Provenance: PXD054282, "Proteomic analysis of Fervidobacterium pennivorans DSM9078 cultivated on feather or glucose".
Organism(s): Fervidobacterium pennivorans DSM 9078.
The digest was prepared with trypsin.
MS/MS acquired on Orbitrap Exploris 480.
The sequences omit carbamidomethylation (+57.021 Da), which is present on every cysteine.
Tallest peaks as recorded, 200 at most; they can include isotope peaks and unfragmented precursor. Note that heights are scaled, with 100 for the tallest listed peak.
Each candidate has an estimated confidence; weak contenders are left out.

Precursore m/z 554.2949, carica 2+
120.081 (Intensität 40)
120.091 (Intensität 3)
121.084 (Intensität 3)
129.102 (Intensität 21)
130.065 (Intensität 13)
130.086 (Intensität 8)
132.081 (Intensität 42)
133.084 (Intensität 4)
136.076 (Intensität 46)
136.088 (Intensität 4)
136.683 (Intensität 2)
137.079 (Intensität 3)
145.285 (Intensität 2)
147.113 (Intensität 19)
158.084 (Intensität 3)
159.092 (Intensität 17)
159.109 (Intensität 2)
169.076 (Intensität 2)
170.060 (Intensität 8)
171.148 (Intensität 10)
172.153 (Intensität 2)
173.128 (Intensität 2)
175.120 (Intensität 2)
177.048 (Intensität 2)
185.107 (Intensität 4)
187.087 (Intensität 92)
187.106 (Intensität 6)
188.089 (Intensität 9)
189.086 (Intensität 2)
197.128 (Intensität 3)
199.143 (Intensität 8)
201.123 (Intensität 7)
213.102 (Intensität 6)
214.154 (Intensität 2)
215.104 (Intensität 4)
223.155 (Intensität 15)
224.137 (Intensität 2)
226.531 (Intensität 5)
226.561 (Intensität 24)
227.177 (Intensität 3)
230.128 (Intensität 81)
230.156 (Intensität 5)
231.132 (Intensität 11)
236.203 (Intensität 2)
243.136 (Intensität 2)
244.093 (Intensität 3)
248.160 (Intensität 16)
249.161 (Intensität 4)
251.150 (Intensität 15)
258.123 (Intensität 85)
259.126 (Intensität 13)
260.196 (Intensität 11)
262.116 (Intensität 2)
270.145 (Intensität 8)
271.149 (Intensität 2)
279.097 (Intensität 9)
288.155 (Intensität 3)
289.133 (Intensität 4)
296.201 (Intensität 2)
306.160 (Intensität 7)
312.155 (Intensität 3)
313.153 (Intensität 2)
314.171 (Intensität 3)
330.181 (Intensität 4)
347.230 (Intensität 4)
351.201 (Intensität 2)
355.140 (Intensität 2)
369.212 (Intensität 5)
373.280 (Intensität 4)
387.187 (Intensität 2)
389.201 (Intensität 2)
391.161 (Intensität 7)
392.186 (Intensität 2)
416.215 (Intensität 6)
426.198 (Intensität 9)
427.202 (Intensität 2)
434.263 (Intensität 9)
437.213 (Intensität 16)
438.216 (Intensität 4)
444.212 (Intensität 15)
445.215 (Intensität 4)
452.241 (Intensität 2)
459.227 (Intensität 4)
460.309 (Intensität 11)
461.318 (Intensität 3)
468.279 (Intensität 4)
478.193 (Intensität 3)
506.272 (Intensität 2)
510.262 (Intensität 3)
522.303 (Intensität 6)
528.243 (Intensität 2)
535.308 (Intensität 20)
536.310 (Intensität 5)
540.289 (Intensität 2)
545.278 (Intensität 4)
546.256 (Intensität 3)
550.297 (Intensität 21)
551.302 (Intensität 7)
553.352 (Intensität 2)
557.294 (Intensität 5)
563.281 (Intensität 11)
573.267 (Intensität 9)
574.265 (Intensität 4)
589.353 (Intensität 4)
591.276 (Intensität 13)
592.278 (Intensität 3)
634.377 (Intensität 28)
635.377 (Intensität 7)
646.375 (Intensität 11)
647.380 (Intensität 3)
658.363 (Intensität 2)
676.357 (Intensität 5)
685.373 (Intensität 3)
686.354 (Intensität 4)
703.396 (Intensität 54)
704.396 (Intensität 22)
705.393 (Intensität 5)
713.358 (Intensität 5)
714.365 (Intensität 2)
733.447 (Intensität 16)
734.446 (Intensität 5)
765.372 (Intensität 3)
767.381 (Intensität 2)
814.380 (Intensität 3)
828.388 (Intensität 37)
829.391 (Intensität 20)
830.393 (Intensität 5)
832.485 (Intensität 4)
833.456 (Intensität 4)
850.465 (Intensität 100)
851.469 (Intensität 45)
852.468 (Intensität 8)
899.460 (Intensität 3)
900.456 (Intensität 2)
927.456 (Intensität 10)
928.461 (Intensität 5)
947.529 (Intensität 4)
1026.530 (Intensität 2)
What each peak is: 147.113 is y1 +K, 260.196 is y2 +I, 373.280 is y3 +L, 460.309 is y4 +S, 589.353 is y5 +E, 646.375 is y6 +G, 703.396 is y7 +G, 850.465 is y8 +F, 258.123 is b2 +AW, 129.102 is y1-H2O, 130.086 is y1-NH3, 510.262 is y9-NH3 2+, 230.128 is a2, 244.093 is GGE internal, 262.116 is FGG internal, 387.187 is GESL internal, 391.161 is FGGE internal, 120.081 is imm(F), 159.092 is imm(W), 121.084 is imm(F) 13C, 231.132 is a2 13C, 259.126 is b2 13C, 647.380 is y6 13C, 704.396 is y7 13C, 705.393 is y7 13C2, 851.469 is y8 13C, 852.468 is y8 13C2
Suggested sequence: AWFGGESLIK [0.99]
Calculated mass: 1106.5760 Da | Error: -0.7 ppm | Taxon: Fervidobacterium pennivorans | Neutral mass: 1106.575 Da | Stretches of unproven order: A1-W2
Apparently also in the isolation window: HIGEIYDVVVTSVTK, charge 3, m/z 553.97; its peaks: 248.160 is y2, 251.150 is b2, 347.230 is y3, 434.263 is y4, 437.213 is b4, 535.308 is y5, 550.297 is b5, 634.377 is y6, 713.358 is b6, 733.447 is y7, 828.388 is b7, 927.456 is b8